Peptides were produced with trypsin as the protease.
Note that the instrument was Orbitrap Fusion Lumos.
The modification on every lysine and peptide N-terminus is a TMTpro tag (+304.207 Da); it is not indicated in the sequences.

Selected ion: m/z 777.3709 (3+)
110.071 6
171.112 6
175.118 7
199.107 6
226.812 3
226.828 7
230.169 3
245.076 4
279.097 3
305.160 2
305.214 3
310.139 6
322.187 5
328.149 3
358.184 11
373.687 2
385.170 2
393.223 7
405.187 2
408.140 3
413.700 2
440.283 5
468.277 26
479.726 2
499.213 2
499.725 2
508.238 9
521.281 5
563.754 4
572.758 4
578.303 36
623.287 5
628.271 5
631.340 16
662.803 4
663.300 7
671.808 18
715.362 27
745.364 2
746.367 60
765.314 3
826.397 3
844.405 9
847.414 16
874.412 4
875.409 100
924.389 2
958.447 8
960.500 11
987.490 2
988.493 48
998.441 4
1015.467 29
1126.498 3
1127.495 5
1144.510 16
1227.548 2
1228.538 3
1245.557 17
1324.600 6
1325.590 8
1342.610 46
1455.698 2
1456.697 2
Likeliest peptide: YYDELPTEGNEHGQAFR
Confidence in the match: 0.99
Modifications: only the fixed ones; Molecular formula: C97[13C]7H149N25[15N]2O34; Mass error: -1.2 ppm; Backbone bonds with an ion: 16 of 16; Neutral mass: 2329.091 Da; Stretches of unproven order: none
Annotation: 175.12: y1; 322.19: y2; 393.22: y3; 521.28: y4; 578.30: y5; 715.36: y6; 358.18: y6^2; 844.41: y7; 958.45: y8; 479.73: y8^2; 1015.47: y9; 508.24: y9^2; 1144.51: y10; 572.76: y10^2; 1245.56: y11; 623.29: y11^2; 1342.61: y12; 671.81: y12^2; 1455.70: y13; 468.28: b1; 631.34: b2; 746.37: b3; 875.41: b4; 988.49: b5; 305.16: y2-NH3; 826.40: y7-H2O; 413.70: y7-H2O^2; 998.44: y9-NH3; 499.73: y9-NH3^2; 1126.50: y10-H2O; 563.75: y10-H2O^2; 1227.55: y11-H2O; 1228.54: y11-NH3; 1324.60: y12-H2O; 1325.59: y12-NH3; 662.80: y12-H2O^2; 663.30: y12-NH3^2; 440.28: a1; 847.41: a4; 960.50: a5; 171.11: internal PT-CO; 199.11: internal PT; 245.08: internal DE; 279.10: internal YD; 310.14: internal PTE-H2O; 328.15: internal PTE; 385.17: internal PTEG; 408.14: internal YDE; 499.21: internal PTEGN; 110.07: imm H; 305.21: tag ion; 1456.70: y13 iso1